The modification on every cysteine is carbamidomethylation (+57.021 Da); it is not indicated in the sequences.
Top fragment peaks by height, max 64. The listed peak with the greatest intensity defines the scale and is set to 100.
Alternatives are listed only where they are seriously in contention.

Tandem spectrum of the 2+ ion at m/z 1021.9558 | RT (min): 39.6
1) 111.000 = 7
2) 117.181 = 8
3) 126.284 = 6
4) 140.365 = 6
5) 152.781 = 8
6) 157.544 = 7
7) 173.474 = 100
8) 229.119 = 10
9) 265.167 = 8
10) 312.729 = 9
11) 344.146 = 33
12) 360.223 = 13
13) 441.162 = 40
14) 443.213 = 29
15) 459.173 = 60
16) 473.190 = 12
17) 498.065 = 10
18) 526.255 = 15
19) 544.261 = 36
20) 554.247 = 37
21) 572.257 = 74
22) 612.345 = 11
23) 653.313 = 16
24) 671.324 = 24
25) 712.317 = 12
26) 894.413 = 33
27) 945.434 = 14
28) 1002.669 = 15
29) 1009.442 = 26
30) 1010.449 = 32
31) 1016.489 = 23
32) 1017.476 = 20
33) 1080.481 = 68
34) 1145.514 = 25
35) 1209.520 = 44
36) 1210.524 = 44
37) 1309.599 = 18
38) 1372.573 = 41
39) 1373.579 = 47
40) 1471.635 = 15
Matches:
  EVDDIVYEADCQM[+15.9949]VNVK (confidence 99%)
Calculated monoisotopic mass: 2041.8973 Da
Explained intensity: 70%
Backbone bonds with an ion: 10 of 16
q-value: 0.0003
From protein: Translationally-controlled tumor protein homolog (tma19, B6K163)
Location: 22-38
Neutral mass: 2041.897 Da
Order not fixed by the main ion series: E1-V2, C11-V14, N15-K17
Explained peaks:
- 229.119: b2
- 344.146: b3
- 360.223: y3
- 441.162: b4-H2O
- 443.213: VDDI internal
- 459.173: b4
- 544.261: a5
- 554.247: b5-H2O
- 572.257: b5
- 653.313: b6-H2O
- 671.324: b6
- 894.413: y7
- 945.434: b8-H2O
- 1009.442: y8
- 1010.449: y8 M+1
- 1080.481: y9
- 1209.520: y10
- 1210.524: y10 M+1
- 1372.573: y11
- 1373.579: y11 M+1
- 1471.635: y12

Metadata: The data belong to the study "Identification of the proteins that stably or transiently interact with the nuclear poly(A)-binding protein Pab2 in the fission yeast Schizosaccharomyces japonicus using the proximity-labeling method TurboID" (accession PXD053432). The specimen is from Schizosaccharomyces japonicus. Experimental condition: material: vegetative cells; genotype: Pab2-TurboID fusion; treatment: bait: Pab2-TurboID proximity labeling; extract: streptavidin enrichment of biotinylated proteins. Enzyme used for proteolysis: trypsin. Tandem mass spectra were obtained on Orbitrap Fusion by means of HCD fragmentation.